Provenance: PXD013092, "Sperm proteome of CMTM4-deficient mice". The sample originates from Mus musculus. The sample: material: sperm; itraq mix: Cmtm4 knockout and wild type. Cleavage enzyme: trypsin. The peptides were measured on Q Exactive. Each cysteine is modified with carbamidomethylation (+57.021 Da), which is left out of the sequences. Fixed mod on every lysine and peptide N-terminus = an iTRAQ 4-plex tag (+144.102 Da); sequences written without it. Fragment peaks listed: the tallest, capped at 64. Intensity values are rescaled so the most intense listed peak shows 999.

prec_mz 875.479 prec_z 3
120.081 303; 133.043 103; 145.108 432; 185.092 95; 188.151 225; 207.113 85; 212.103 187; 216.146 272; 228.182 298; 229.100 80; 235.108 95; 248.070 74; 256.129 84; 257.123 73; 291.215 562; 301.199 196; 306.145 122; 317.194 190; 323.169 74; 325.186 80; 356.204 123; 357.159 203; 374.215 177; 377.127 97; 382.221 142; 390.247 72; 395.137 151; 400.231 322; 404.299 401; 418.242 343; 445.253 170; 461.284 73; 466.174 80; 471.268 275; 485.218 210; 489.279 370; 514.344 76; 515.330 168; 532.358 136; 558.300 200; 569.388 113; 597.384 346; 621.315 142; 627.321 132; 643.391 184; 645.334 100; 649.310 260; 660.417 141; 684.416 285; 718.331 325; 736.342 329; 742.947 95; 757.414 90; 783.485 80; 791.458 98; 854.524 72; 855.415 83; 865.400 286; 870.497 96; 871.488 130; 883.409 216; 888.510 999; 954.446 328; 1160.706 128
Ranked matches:
- ATTACSFAVSPNLKPMQQIK - 0.99
PTMs: only the fixed ones; Formula: C107[13C]9H194N29[15N]3O32S2; Calculated mass: 2623.4191 Da; Share of listed intensity explained: 80%; Bonds covered: 16 of 19; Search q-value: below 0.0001
Assigned peaks:
120.081 303 (imm(F)); 133.043 103 (imm(C(cam))); 145.108 432 (tag ion); 185.092 95 (internal-SP); 188.151 225 (a1); 207.113 85 (internal-SF-28); 212.103 187 (internal-PN); 216.146 272 (b1); 228.182 298 (unknown); 229.100 80 (internal-PM); 235.108 95 (internal-SF); 248.070 74 (internal-CS); 256.129 84 (unknown); 257.123 73 (internal-QQ); 291.215 562 (y1); 301.199 196 (unknown); 306.145 122 (internal-SFA); 317.194 190 (b2); 323.169 74 (unknown); 325.186 80 (internal-PNL); 356.204 123 (unknown); 357.159 203 (internal-PMQ); 374.215 177 (unknown); 377.127 97 (internal-CSF-18); 382.221 142 (unknown); 390.247 72 (a3); 395.137 151 (internal-CSF); 400.231 322 (b3-18); 404.299 401 (y2); 418.242 343 (b3); 445.253 170 (unknown); 461.284 73 (a4); 466.174 80 (internal-ACSF); 471.268 275 (b4-18); 485.218 210 (internal-PMQQ); 489.279 370 (b4); 514.344 76 (y3-18); 515.330 168 (y3-17); 532.358 136 (y3); 558.300 200 (unknown); 569.388 113 (unknown); 597.384 346 (internal-PNLK); 621.315 142 (a5); 627.321 132 (unknown); 643.391 184 (y4-17); 645.334 100 (unknown); 649.310 260 (b5); 660.417 141 (y4); 684.416 285 (unknown); 718.331 325 (b6-18); 736.342 329 (b6); 742.947 95 (y10^2+); 757.414 90 (unknown); 783.485 80 (unknown); 791.458 98 (y5); 854.524 72 (unknown); 855.415 83 (a7); 865.400 286 (b7-18); 870.497 96 (unknown); 871.488 130 (y6-17); 883.409 216 (b7); 888.510 999 (y6); 954.446 328 (b8); 1160.706 128 (y7)